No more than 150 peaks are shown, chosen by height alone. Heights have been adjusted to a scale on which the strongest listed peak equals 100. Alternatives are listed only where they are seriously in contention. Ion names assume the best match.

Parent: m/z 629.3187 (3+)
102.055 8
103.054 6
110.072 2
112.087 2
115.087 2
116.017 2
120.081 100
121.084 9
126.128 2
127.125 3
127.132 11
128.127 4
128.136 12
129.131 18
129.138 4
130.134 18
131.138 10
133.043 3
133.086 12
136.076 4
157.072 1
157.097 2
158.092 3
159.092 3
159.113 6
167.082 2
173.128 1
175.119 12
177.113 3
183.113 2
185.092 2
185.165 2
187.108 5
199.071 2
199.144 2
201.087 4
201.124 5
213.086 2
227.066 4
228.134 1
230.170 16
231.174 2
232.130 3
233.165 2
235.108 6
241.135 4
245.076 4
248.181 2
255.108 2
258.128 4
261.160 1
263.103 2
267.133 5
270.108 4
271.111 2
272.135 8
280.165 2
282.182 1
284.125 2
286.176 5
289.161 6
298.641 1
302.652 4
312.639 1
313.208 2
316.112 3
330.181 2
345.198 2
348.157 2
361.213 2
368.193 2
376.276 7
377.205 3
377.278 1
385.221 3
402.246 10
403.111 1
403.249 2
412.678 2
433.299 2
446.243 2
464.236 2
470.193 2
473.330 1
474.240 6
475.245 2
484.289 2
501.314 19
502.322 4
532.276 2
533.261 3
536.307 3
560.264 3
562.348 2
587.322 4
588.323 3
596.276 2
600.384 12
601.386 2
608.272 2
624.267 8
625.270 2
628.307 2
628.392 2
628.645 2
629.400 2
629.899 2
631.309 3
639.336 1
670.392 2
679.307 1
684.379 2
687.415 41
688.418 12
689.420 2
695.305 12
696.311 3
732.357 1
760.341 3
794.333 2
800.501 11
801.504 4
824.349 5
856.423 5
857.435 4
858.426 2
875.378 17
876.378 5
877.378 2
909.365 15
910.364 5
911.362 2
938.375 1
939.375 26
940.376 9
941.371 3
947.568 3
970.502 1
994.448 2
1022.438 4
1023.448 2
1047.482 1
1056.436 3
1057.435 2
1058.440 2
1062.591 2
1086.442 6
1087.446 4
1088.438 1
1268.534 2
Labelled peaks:
| m/z | ion |
|---|---|
| 175.119 | y1+ +R |
| 289.161 | y2+ +N |
| 402.246 | y3+ +L |
| 501.314 | y4+ +V |
| 600.384 | y5+ +V |
| 687.415 | y6+ +S |
| 800.501 | y7+ +L |
| 947.568 | y8+ +F |
| 1062.591 | y9+ +D |
| 377.205 | b1+ +[+229.1629]-M[+15.9949] |
| 464.236 | b2+ +S |
| 624.267 | b3+ +C[+57.0215] |
| 695.305 | b4+ +A |
| 824.349 | b5+ +E |
| 939.375 | b6+ +D |
| 1086.442 | b7+ +F |
| 158.092 | y1-NH3+ |
| 272.135 | y2-NH3+ |
| 385.221 | y3-NH3+ |
| 484.289 | y4-NH3+ |
| 670.392 | y6-NH3+ |
| 587.322 | y10-H2O++ |
| 631.309 | b4-CH4SO+ |
| 875.378 | b6-CH4SO+ |
| 1022.438 | b7-CH4SO+ |
| 596.276 | a3+ |
| 159.113 | int SV-CO |
| 173.128 | int LS-CO |
| 183.113 | int LS-H2O |
| 187.108 | int SV |
| 199.144 | int VV |
| 201.087 | int AE |
| 201.124 | int LS |
| 227.066 | int ED-H2O |
| 228.134 | int LN |
| 233.165 | int FL-CO |
| 235.108 | int DF-CO |
| 245.076 | int ED |
| 261.160 | int FL |
| 263.103 | int DF |
| 286.176 | int SVV |
| 316.112 | int AED |
| 102.055 | Imm-E |
| 112.087 | Imm-R-NH3 |
| 120.081 | Imm-F |
| 133.043 | Imm-C(cam) |
| 230.170 | cleaved tag |
| 126.128 | reporter ion |
| 127.125 | reporter ion |
| 127.132 | reporter ion |
| 128.127 | reporter ion |
| 128.136 | reporter ion |
| 129.131 | reporter ion |
| 129.138 | reporter ion |
| 130.134 | reporter ion |
| 131.138 | reporter ion |
| 121.084 | Imm-F 13C |
| 231.174 | cleaved tag 13C |
| 403.249 | y3+ 13C |
| 502.322 | y4+ 13C |
| 601.386 | y5+ 13C |
| 625.270 | b3+ 13C |
| 688.418 | y6+ 13C |
| 689.420 | y6+ 13C2 |
| 696.311 | b4+ 13C |
| 801.504 | y7+ 13C |
| 876.378 | b6-CH4SO+ 13C |
| 877.378 | b6-CH4SO+ 13C2 |
| 940.376 | b6+ 13C |
| 1023.448 | b7-CH4SO+ 13C |
| 1087.446 | b7+ 13C |
Matches:
1. [+229.1629]-M[+15.9949]SC[+57.0215]AEDFLSVVLNR - 0.99
Calculated mass: 1884.9277 Da; Explained intensity: 72%; Measured neutral mass: 1884.934 Da; Stretches of unproven order: none

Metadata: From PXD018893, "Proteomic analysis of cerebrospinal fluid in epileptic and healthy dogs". The sample was prepared from Canis lupus familiaris. Cerebrospinal fluid proteomes of healthy dogs, dogs with idiopathic epilepsy with or without antiepileptic medication, and dogs with seizures due to structural brain abnormalities were compared. Individual samples were TMT-labelled and multiplexed with a pooled internal standard. Sample conditions: material: cerebrospinal fluid. Protein cleavage by trypsin. Source instrument: Q Exactive Plus.